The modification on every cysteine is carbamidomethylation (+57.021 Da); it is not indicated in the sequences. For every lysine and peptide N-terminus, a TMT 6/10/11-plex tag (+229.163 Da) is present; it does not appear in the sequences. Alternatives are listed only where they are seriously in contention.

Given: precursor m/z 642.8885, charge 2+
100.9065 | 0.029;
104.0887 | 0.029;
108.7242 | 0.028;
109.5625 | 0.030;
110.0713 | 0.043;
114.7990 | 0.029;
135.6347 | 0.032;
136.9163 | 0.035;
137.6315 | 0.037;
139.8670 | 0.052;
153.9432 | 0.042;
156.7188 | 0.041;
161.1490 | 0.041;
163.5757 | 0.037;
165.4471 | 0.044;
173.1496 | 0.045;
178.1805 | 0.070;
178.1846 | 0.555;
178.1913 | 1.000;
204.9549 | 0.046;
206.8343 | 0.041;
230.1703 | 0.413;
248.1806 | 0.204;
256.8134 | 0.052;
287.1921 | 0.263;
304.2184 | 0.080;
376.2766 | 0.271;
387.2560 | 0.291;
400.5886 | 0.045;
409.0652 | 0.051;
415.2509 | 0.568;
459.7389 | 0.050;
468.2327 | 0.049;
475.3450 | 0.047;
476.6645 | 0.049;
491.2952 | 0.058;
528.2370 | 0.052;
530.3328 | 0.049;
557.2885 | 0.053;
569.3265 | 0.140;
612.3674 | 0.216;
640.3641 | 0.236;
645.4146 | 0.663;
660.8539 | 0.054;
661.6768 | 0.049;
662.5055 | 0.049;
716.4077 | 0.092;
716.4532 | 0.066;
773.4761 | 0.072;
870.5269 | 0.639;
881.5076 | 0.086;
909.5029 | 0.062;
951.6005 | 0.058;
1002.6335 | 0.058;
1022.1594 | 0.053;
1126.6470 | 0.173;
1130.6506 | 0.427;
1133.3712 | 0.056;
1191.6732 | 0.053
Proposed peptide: GQPGAP(ox)GVK
Probability correct: 0.75
Runners-up: none
Observed mass: 1283.762 Da
Fragment ions: [(645.41, "y4"), (870.53, "y7"), (415.25, "b2"), (230.17, "cleaved tag"), (387.26, "a2"), (376.28, "y1"), (287.19, "b1"), (640.36, "b5"), (612.37, "a5"), (569.33, "b4"), (881.51, "a8"), (773.48, "y6"), (716.45, "y5"), (909.50, "b8"), (475.35, "y2")]

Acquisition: Organism(s): Homo sapiens. Protease for the digest: trypsin. The peptide ions were fragmented by HCD; the mass spectrometer was Q Exactive.